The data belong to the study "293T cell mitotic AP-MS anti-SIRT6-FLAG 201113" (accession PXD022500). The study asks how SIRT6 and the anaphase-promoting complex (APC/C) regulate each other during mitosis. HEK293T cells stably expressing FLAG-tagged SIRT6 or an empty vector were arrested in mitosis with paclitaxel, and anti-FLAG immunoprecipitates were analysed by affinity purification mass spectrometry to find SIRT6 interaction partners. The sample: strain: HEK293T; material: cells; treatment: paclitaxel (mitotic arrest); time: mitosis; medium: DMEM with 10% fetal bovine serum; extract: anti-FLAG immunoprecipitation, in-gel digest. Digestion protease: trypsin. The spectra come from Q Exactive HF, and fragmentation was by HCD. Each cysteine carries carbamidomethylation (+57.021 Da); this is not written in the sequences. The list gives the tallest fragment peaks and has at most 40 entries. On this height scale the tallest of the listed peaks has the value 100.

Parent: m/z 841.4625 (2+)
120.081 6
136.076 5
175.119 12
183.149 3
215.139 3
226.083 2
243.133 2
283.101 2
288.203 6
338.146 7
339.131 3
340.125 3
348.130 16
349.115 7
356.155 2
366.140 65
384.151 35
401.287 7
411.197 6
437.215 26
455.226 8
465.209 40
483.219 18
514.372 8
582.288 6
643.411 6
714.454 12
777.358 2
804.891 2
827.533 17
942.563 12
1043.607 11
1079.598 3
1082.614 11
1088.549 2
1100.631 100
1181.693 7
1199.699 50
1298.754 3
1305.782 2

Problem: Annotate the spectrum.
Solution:
175.119	y1 +R
288.203	y2 +L
401.287	y3 +L
514.372	y4 +L
643.411	y5 +E
714.454	y6 +A
827.533	y7 +I
942.563	y8 +D
1043.607	y9 +T
1100.631	y10 +G
1199.699	y11 +V
1298.754	y12 +V
226.083	b2 +[-17.0265]-QN
283.101	b3 +G
384.151	b4 +T
483.219	b5 +V
582.288	b6 +V
1082.614	y10-H2O
1181.693	y11-H2O
366.140	b4-H2O
465.209	b5-H2O
356.155	a4
455.226	a5
215.139	EL-CO internal
243.133	EL internal

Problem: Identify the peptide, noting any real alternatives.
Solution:
  [-17.0265]-QNGTVVGTDIAELLLR | near certain, 99%

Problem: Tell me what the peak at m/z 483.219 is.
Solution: Assignment for m/z 483.219: b5, i.e. the first 5 residues (QNGTV), charge 1+.

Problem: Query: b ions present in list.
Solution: b2, b3, b4, b5 and b6.